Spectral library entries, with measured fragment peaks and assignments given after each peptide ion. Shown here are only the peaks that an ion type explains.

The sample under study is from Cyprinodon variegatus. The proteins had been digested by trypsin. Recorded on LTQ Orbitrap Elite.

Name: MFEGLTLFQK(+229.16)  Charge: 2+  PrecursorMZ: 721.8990
- mz 104.052 | rel 14 | ion M immonium
- mz 120.081 | rel 23 | ion F immonium
- mz 230.170 | rel 43 | ion tag ion
- mz 251.121 | rel 100 | ion a2
- mz 254.150 | rel 13 | ion GLT-H2O internal
- mz 272.160 | rel 12 | ion GLT internal
- mz 279.116 | rel 19 | ion b2
- mz 334.139 | rel 15 | ion FEG internal
- mz 376.276 | rel 46 | ion y1
- mz 487.309 | rel 11 | ion y2-NH3
- mz 504.335 | rel 40 | ion y2
- mz 651.403 | rel 37 | ion y3
- mz 764.487 | rel 24 | ion y4
- mz 865.526 | rel 21 | ion y5
- mz 1035.635 | rel 13 | ion y7
How sure: 99%

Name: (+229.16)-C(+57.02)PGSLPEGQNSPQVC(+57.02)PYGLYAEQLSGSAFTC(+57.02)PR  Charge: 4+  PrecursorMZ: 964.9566
- mz 101.071 | rel 9 | ion Q immonium
- mz 136.076 | rel 29 | ion Y immonium
- mz 226.119 | rel 25 | ion PQ internal
- mz 227.103 | rel 9 | ion PE internal
- mz 230.171 | rel 9 | ion tag ion
- mz 255.145 | rel 18 | ion y2-NH3
- mz 272.172 | rel 14 | ion y2
- mz 318.145 | rel 20 | ion PYG internal
- mz 325.187 | rel 11 | ion PQV internal
- mz 362.206 | rel 9 | ion a1
- mz 390.201 | rel 30 | ion b1
- mz 412.183 | rel 11 | ion PEGQ internal
- mz 431.229 | rel 10 | ion PYGL internal
- mz 526.228 | rel 7 | ion PEGQN internal
- mz 533.250 | rel 13 | ion y4
- mz 603.312 | rel 12 | ion a4
- mz 613.297 | rel 9 | ion b4-H2O
- mz 631.307 | rel 54 | ion b4
- mz 680.319 | rel 13 | ion y5
- mz 716.396 | rel 35 | ion a5
- mz 726.381 | rel 9 | ion b5-H2O
- mz 744.391 | rel 100 | ion b5
- mz 751.356 | rel 12 | ion y6
- mz 838.390 | rel 11 | ion y7
- mz 895.408 | rel 37 | ion y8
- mz 970.484 | rel 24 | ion b7
- mz 982.440 | rel 67 | ion y9
- mz 1027.508 | rel 10 | ion b8
- mz 1095.526 | rel 30 | ion y10
- mz 1155.562 | rel 15 | ion b9
- mz 1223.585 | rel 15 | ion y11
- mz 1269.605 | rel 12 | ion b10
- mz 1356.638 | rel 10 | ion b11
- mz 1423.659 | rel 10 | ion y13
- mz 1756.816 | rel 10 | ion y16
How sure: 99%

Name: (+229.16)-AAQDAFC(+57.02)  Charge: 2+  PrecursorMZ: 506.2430
- mz 120.081 | rel 42 | ion F immonium
- mz 133.043 | rel 17 | ion C(cam) immonium
- mz 179.049 | rel 54 | ion y1
- mz 230.170 | rel 14 | ion tag ion
- mz 273.212 | rel 5 | ion a1
- mz 301.207 | rel 17 | ion b1
- mz 326.117 | rel 5 | ion y2
- mz 344.249 | rel 5 | ion a2
- mz 372.245 | rel 22 | ion b2
- mz 472.309 | rel 3 | ion a3
- mz 500.304 | rel 16 | ion b3
- mz 598.303 | rel 3 | ion b4-NH3
- mz 615.330 | rel 100 | ion b4
- mz 658.373 | rel 7 | ion a5
- mz 686.366 | rel 16 | ion b5
- mz 805.438 | rel 3 | ion a6
- mz 833.432 | rel 4 | ion b6
How sure: 99%